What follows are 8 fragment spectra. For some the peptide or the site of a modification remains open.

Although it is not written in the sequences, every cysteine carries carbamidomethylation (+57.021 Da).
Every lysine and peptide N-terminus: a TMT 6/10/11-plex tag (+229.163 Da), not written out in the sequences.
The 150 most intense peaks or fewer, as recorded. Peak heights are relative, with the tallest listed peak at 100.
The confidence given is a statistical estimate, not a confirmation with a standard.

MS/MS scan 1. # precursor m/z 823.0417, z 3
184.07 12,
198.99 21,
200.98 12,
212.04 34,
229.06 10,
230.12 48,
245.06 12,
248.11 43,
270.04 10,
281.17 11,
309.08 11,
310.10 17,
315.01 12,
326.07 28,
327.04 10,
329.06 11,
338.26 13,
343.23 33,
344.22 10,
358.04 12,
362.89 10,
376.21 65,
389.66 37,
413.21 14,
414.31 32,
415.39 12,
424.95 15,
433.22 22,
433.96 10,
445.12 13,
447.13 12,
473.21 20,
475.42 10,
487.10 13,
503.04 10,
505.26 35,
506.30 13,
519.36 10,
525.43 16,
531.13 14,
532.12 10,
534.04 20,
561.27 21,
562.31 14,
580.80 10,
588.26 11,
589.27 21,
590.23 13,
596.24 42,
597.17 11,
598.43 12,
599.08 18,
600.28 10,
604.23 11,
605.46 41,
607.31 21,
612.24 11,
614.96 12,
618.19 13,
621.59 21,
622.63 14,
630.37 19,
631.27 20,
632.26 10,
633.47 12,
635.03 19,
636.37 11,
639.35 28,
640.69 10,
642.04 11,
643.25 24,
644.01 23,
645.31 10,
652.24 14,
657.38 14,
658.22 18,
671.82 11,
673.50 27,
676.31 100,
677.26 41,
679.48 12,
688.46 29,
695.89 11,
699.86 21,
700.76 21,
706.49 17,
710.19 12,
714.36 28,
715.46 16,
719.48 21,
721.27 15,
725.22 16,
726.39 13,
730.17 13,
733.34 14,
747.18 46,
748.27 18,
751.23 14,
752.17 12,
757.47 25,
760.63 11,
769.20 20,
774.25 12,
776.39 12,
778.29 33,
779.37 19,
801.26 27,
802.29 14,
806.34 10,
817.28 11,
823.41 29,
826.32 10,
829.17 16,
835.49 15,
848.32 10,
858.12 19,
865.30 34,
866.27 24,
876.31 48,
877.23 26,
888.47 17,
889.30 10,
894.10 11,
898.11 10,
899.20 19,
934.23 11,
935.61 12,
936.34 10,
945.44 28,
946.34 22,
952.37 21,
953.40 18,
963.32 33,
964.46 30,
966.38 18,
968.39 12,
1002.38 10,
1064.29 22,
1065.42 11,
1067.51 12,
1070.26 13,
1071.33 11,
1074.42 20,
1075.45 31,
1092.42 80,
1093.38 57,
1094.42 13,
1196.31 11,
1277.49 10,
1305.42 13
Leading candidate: IAFDAESEPNNS[+79.9663]SGSM[+15.9949]EK (prob. 0.55); or IAFDAESEPNNSSGS[+79.9663]M[+15.9949]EK (prob. 0.30); or IAFDAESEPNNSS[+79.9663]GSM[+15.9949]EK (prob. 0.10)
Protein match: Engulfment and cell motility protein 1 (ELMO1, Q92556); Organism: Homo sapiens
Ions assigned (best match):
y1 376.21
y2 505.26
y10²⁺ 688.46
b1 343.23
b2 414.31
b3 561.27
b4 676.31
b6 876.31
b7 963.32
b8 1092.42
b14²⁺ 865.30
y7-H3PO4 952.37
y3 or b10²⁺ 652.24
b5 or y12-H3PO4²⁺ 747.18
b2 13C 415.39
y2 13C 506.30
b4 13C 677.26
b6 13C 877.23
b8 13C 1093.38

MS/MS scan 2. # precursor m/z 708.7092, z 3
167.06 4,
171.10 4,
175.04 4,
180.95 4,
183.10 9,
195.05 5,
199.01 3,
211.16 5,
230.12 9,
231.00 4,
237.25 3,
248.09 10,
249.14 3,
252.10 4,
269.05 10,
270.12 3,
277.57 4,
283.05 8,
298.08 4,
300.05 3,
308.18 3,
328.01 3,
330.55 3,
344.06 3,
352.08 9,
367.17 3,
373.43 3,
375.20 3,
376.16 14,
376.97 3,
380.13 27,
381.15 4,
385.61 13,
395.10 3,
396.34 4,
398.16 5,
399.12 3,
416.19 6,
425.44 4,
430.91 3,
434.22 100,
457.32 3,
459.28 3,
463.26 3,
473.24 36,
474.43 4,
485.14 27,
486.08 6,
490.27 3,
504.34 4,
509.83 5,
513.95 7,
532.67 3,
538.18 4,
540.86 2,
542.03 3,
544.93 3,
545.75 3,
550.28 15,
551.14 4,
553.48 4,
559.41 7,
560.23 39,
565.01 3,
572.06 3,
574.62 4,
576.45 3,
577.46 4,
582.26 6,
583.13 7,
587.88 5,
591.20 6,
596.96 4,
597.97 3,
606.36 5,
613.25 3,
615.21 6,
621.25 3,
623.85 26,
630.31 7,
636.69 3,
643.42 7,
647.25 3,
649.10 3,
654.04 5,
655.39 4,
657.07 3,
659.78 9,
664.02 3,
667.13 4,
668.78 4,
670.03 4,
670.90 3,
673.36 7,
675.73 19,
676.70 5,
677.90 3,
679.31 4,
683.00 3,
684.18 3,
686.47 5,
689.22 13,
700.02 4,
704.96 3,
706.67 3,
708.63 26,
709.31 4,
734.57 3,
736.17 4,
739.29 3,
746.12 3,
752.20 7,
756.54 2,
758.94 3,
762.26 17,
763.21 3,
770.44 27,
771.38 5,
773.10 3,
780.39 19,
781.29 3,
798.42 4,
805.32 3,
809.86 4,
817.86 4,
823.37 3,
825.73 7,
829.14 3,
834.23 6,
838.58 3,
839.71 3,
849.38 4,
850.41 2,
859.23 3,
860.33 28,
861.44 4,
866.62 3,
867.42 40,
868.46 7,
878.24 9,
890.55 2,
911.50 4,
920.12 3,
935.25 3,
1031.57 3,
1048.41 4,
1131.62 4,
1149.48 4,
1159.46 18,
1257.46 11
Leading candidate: GES[+79.9663]PPTPPGQPPISPK (prob. 0.98)
Monoisotopic mass: 2123.1070 Da; Protein match: Phosphatidylinositol 3,4,5-trisphosphate 5-phosphatase 1 (INPP5D, Q92835); Organism: Homo sapiens
Ions assigned:
y1 376.16
y2 473.24
y3 560.23
y4 673.36
y5 770.44
y5²⁺ 385.61
y6 867.42
y6²⁺ 434.22
y9 1149.48
y10²⁺ 623.85
b2 416.19
b3 583.13
b6 878.24
b10 1257.46
y13-H2O²⁺ 762.26
b3-H3PO4 485.14
b6-H3PO4 780.39
b6-H2O 860.33
b10-H3PO4 1159.46
y1 13C 376.97
y2 13C 474.43
b3-H3PO4 13C 486.08
b6-H3PO4 13C 781.29
b6-H2O 13C 861.44
y6 13C 868.46

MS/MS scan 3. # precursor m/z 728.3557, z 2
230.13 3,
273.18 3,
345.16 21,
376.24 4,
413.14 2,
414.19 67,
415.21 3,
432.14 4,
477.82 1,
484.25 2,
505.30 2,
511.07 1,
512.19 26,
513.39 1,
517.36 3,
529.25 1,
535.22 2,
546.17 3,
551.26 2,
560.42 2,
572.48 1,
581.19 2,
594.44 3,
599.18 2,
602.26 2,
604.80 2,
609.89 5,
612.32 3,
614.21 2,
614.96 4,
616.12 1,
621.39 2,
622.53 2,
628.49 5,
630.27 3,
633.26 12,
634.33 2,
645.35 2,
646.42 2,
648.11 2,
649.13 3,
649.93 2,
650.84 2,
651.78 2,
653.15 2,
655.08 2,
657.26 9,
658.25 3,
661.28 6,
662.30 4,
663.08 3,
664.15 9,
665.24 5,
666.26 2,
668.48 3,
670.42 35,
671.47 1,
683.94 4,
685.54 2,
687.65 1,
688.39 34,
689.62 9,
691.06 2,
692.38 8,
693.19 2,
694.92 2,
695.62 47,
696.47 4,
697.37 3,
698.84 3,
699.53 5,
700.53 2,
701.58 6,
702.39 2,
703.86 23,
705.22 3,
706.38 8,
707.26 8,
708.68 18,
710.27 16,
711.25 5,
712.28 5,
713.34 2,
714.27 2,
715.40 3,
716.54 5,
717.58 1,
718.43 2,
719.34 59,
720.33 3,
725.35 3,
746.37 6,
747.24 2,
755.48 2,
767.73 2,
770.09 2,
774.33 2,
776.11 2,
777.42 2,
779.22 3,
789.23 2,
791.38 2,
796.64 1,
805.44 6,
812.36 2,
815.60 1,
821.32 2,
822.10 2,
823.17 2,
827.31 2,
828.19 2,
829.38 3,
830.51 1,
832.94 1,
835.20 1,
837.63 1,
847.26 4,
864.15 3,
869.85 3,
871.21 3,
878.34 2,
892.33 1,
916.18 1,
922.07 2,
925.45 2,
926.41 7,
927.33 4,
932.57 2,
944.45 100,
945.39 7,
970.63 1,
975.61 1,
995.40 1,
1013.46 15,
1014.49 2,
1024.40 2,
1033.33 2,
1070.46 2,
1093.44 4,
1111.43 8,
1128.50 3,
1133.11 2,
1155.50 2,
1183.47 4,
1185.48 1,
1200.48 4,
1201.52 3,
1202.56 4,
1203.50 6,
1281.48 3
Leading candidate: DS[+79.9663]PTLSNSGIR (prob. 0.99)
Monoisotopic mass: 1454.6969 Da; Protein match: Endoplasmic reticulum transmembrane helix translocase (ATP13A1, Q9HD20); Organism: Homo sapiens
Ions assigned:
y4 432.14
y5 546.17
y6 633.26
y7 746.37
y9 944.45
b2 512.19
b4 710.27
b10 1281.48
y8-H2O 829.38
b2-H3PO4 414.19
b4-H3PO4 612.32
b4-H2O 692.38
b5-H3PO4 725.35
b6-H3PO4 812.36
b9-H3PO4 1070.46
b10-H3PO4 1183.47
a3 581.19
b1 or y3 345.16
b8-H3PO4 or y10-H3PO4 1013.46
p-H2O²⁺ 719.34
b2 13C 513.39
y6 13C 634.33
b4-H2O 13C 693.19
b4 13C 711.25
y7 13C 747.24
y8-H2O 13C 830.51
y9 13C 945.39

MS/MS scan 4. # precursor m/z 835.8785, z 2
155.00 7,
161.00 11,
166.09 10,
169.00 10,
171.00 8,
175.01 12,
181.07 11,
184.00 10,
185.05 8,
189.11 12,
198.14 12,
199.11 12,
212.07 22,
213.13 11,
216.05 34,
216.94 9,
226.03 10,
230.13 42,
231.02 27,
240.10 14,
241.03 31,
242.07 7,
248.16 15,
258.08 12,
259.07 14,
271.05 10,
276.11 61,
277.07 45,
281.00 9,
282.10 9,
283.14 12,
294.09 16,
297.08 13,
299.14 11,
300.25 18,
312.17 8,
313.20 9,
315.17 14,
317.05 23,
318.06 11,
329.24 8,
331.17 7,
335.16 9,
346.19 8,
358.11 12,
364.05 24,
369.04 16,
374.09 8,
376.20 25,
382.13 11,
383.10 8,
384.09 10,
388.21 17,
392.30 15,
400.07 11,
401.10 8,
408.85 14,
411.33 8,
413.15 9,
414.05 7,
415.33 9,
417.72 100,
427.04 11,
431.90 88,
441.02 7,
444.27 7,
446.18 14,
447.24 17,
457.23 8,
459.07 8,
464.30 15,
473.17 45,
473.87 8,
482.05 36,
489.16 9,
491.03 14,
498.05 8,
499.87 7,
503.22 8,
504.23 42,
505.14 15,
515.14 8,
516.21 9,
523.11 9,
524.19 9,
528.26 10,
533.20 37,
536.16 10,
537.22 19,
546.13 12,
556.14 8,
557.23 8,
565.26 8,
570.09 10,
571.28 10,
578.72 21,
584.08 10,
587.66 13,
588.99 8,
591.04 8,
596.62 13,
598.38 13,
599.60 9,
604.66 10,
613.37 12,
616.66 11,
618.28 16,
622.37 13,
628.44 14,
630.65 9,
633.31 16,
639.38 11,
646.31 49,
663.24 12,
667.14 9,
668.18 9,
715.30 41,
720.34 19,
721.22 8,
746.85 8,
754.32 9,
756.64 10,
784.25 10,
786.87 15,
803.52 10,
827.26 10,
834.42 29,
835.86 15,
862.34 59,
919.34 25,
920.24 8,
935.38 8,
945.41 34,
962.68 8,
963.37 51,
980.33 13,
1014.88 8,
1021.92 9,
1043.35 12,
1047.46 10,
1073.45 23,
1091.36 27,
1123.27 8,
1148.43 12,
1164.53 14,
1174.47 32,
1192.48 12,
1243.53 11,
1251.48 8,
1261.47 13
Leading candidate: SDTIS[+79.9663]FTQTSQF (prob. 0.95)
Monoisotopic mass: 1669.7439 Da; Protein match: Excitatory amino acid transporter 3 (SLC1A1, P43005); Organism: Homo sapiens
Ions assigned:
y1 166.09
y2 294.09
y4 482.05
b1 317.05
b3 533.20
b4 646.31
y2-H2O 276.11
y3-NH3 364.05
b3-H2O 515.14
b5-H3PO4 715.30
b6-H3PO4 862.34
b7-H3PO4 963.37
b7-H2O 1043.35
b8-H3PO4 1091.36
b9-H3PO4 1192.48
a4 618.28
p-H3PO4²⁺ 786.87

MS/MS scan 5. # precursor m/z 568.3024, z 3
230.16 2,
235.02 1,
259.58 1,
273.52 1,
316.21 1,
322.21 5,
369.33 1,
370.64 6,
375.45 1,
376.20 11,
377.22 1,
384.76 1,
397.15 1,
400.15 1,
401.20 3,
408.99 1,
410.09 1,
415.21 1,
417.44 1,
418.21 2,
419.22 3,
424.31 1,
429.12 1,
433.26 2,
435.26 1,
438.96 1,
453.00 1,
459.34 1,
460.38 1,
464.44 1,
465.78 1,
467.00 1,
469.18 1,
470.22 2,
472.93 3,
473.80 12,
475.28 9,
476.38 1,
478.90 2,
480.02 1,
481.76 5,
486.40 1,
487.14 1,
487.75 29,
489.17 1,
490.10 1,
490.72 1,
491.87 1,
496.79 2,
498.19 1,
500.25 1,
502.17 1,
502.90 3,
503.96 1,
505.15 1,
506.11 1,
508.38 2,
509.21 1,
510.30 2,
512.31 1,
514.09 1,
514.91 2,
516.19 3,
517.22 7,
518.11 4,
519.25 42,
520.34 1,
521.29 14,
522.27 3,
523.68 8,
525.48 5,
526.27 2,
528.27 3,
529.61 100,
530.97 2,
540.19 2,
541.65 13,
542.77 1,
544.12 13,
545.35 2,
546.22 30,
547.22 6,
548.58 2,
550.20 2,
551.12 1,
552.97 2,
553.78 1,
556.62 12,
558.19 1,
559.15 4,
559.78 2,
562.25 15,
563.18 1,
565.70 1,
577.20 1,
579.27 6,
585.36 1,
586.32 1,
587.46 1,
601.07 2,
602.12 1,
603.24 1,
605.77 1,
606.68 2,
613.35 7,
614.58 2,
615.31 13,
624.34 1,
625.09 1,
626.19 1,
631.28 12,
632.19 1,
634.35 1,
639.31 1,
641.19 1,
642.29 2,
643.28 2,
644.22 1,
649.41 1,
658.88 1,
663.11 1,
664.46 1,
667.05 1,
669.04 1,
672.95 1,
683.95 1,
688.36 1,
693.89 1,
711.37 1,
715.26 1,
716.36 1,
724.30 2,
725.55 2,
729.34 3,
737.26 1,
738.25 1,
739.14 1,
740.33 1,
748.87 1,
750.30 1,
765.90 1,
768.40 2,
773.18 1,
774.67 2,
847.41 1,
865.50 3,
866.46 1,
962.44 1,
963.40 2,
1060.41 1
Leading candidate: STQPPPHS[+79.9663]SVK (prob. 0.75); or STQPPPHSS[+79.9663]VK (prob. 0.25)
Protein match: Arf-GAP domain and FG repeat-containing protein 2 (AGFG2, O95081); Organism: Homo sapiens
Ions assigned (best match):
y1 376.20
y2 475.28
y4 729.34
y6 963.40
y8²⁺ 579.27
b3 546.22
b5²⁺ 370.64
b6²⁺ 419.22
b7²⁺ 487.75
y4-H3PO4 631.28
y5-H3PO4 768.40
y6-H3PO4 865.50
y6-H3PO4²⁺ 433.26
y7-H3PO4²⁺ 481.76
b3-H2O 528.27
y1 13C 377.22
y2 13C 476.38
b3 13C 547.22
y4-H3PO4 13C 632.19

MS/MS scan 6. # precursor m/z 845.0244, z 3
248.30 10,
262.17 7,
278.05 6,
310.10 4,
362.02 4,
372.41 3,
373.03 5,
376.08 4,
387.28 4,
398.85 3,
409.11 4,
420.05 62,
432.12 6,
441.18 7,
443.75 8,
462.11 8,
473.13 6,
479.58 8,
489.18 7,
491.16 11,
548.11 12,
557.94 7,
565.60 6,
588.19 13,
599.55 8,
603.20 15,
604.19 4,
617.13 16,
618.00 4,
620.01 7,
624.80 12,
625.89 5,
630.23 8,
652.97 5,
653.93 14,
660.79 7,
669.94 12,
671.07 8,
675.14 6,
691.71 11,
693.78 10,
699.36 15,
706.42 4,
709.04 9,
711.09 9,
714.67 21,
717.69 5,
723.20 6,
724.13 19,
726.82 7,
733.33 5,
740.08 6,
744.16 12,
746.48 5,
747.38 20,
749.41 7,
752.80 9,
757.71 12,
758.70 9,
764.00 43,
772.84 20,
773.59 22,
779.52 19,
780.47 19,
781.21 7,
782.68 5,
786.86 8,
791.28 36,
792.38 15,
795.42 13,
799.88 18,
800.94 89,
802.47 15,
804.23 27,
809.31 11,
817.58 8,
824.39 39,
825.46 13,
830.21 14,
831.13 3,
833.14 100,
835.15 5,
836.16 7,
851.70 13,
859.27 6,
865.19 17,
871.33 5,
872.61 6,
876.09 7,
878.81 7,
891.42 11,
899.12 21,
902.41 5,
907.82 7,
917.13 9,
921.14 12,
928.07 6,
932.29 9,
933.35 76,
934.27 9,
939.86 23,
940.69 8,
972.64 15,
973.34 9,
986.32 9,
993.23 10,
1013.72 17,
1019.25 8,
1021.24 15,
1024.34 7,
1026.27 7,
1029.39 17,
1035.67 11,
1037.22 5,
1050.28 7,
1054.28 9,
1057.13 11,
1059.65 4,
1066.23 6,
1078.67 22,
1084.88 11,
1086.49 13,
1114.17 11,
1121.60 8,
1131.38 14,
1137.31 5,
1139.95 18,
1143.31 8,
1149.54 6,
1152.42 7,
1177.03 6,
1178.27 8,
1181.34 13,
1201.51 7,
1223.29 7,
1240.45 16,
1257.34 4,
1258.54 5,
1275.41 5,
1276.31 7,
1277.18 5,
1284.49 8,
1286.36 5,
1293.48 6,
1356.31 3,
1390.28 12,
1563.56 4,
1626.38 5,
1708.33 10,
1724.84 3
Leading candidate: S[+79.9663]YPM[+15.9949]EPM[+15.9949]VNGGGYPYESASR (prob. 0.60); or SY[+79.9663]PM[+15.9949]EPM[+15.9949]VNGGGYPYESASR (prob. 0.35)
Protein match: Tensin-1 (TNS1, Q9HBL0); Organism: Homo sapiens
Ions assigned (best match):
y2 262.17
y4 420.05
y7 809.31
y9 1029.39
y10 1086.49
y11 1143.31
y12 1257.34
y15²⁺ 800.94
y16²⁺ 865.19
b4 804.23
b5 933.35
b8 1276.31
b10²⁺ 724.13
b15²⁺ 993.23
y7-H2O 791.28
y13-H2O²⁺ 669.94
b2-H3PO4 462.11
b4-H3PO4 706.42
b6-H3PO4 932.29
b8-H2O 1258.54
b11²⁺ or y14²⁺ 752.80
y7-H2O 13C 792.38
b5 13C 934.27
b8 13C 1277.18

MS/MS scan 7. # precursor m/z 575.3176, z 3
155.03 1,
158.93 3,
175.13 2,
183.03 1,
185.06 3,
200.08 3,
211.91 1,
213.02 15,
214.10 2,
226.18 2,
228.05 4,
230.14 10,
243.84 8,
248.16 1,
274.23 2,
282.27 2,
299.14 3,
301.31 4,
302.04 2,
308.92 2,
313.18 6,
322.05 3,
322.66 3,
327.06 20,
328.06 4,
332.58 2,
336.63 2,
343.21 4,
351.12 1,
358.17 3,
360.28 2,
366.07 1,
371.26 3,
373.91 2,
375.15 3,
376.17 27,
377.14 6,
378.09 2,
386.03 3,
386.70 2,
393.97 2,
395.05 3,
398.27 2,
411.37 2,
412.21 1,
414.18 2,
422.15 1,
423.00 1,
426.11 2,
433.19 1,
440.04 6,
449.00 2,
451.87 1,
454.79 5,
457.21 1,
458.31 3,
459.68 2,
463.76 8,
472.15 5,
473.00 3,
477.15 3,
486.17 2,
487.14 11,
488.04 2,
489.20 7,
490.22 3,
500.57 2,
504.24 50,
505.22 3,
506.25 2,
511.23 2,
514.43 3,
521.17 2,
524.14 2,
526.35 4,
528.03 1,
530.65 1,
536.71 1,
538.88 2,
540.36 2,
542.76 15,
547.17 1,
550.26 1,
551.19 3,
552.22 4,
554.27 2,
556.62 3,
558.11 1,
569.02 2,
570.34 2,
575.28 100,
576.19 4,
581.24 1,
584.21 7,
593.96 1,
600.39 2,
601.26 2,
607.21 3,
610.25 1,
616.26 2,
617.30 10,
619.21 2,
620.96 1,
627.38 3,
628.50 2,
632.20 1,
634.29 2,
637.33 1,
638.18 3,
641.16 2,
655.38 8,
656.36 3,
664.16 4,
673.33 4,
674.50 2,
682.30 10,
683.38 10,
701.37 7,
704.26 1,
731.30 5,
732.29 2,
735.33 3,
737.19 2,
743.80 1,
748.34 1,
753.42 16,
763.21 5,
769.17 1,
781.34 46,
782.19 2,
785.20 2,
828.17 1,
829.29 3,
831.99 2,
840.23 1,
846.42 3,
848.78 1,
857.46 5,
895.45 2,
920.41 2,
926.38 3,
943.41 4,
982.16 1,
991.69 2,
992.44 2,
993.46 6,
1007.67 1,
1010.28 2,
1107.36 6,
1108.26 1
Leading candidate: T[+79.9663]ITGVPDNIQK (prob. 0.85); or TIT[+79.9663]GVPDNIQK (prob. 0.15)
Monoisotopic mass: 1722.9323 Da
Ions assigned (best match):
y1 376.17
y2 504.24
y3 617.30
y4 731.30
y5 846.42
y6 943.41
y6²⁺ 472.15
b2 524.14
b3²⁺ 313.18
b4 682.30
b5 781.34
b6²⁺ 440.04
b7 993.46
b8 1107.36
y2-NH3 487.14
b4-H3PO4 584.21
b4-H2O 664.16
b5-H3PO4 683.38
b7-H3PO4 895.45
y6-NH3²⁺ or y6-H2O²⁺ 463.76
p-H3PO4³⁺ 542.76
y1 13C 377.14
y2-NH3 13C 488.04
y4 13C 732.29
b5 13C 782.19
b8 13C 1108.26

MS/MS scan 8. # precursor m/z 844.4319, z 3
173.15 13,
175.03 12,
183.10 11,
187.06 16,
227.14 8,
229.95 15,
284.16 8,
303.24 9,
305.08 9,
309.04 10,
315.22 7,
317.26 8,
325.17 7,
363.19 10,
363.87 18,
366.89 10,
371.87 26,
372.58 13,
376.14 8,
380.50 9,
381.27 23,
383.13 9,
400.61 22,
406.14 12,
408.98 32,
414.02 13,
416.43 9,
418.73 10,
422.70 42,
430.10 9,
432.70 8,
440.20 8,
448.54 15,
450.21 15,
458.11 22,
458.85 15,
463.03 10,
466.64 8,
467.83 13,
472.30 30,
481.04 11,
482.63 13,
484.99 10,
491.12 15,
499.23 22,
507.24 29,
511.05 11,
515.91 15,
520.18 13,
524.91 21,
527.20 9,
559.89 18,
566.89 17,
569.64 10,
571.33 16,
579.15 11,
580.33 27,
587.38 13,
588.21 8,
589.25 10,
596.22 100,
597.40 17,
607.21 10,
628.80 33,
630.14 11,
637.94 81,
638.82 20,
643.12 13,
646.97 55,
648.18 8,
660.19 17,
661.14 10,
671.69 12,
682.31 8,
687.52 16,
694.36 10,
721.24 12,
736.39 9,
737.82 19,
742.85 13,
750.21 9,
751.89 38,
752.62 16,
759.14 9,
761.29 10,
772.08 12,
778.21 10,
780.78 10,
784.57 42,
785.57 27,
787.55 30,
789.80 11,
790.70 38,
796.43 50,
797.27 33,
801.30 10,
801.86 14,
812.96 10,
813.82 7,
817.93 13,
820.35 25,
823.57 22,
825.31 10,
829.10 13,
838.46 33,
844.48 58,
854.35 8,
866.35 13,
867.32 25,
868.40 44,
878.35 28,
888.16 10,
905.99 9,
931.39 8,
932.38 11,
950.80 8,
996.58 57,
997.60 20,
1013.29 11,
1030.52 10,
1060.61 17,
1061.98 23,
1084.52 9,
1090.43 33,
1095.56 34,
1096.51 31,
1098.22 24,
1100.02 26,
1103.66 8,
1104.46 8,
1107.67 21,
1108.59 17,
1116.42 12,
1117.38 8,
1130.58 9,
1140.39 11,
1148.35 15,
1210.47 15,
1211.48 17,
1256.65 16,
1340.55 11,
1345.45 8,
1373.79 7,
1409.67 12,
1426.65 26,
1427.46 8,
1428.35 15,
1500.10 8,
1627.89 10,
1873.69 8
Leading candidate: KSSTVSEDVEAT[+79.9663]VPM[+15.9949]LQR (prob. 0.70); or KSST[+79.9663]VSEDVEATVPM[+15.9949]LQR (prob. 0.15); or KSS[+79.9663]TVSEDVEATVPM[+15.9949]LQR (prob. 0.05)
Protein match: Volume-regulated anion channel subunit LRRC8A (LRRC8A, Q8IWT6); Organism: Homo sapiens
Ions assigned (best match):
y1 175.03
y2 303.24
y3 416.43
y5 660.19
y9 1140.39
b1 587.38
b3²⁺ 381.27
b6²⁺ 524.91
b8²⁺ 646.97
b11²⁺ 796.43
y11-H3PO4 1256.65
y11-H3PO4²⁺ 628.80
b9-H2O 1373.79
b10-H2O²⁺ 751.89
b10²⁺ or b3 761.29

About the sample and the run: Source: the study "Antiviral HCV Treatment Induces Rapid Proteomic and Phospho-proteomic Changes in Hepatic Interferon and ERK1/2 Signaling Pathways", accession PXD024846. The analysed material came from Homo sapiens. The study asks how the liver proteome and phosphoproteome change when chronic hepatitis C is treated with direct-acting antivirals. Paired liver biopsies from 8 patients, taken before and immediately after treatment, were TMT-labelled and analysed for global proteins and phosphopeptides. Spectrometer: Orbitrap Fusion. Fragments were measured at unit resolution, so match them within 0.5 m/z.